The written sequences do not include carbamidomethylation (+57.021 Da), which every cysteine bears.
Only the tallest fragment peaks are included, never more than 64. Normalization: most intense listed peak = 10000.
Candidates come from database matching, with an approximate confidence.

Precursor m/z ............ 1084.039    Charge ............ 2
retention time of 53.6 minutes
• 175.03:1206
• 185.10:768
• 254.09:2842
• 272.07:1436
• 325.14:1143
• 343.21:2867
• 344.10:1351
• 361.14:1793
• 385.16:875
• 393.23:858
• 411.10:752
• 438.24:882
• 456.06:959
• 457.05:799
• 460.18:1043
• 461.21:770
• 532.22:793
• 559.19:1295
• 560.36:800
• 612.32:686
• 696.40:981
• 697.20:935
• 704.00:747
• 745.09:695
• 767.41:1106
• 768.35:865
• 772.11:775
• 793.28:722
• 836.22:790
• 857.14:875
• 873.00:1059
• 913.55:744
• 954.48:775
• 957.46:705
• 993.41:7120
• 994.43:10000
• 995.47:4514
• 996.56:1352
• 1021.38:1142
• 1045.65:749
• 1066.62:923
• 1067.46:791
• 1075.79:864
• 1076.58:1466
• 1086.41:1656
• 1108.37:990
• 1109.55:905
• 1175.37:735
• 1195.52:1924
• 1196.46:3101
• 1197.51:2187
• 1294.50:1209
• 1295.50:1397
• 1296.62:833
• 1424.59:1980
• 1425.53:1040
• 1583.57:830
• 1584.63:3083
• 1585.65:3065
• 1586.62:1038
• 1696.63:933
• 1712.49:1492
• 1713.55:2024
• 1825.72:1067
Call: GTLALQCEVSDPEAHVVWR
Assignment confidence: 99%
Formula: C94H147N27O30S
Matched intensity: 33%
Backbone bonds with an ion: 14 of 18
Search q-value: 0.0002
Protein: Obscurin (OBSCN, Q5VST9)
Residues: 2662-2680
Interpreted peaks: 175.03 is y1; 254.09 is b3-H2O; 272.07 is b3; 325.14 is b4-H2O; 343.21 is b4; 361.14 is y2; 438.24 is b5-H2O; 456.06 is b5; 460.18 is y3; 559.19 is y4; 696.40 is y5; 767.41 is y6; 954.48 is b9-H2O; 993.41 is y8; 1075.79 is precursor-NH3 2+; 1108.37 is y9; 1195.52 is y10; 1294.50 is y11; 1583.57 is y13

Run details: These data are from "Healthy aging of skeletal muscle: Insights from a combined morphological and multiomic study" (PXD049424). The sample originates from Homo sapiens. The sample: material: skeletal muscle biopsy; clinical group: healthy (no neuromuscular disorder); extract: whole tissue protein lysate, tryptic digest. The sample was digested using trypsin. Which instrument and fragmentation? Orbitrap Fusion Lumos and HCD. Fragments were measured at unit resolution, so match them within 0.5 m/z.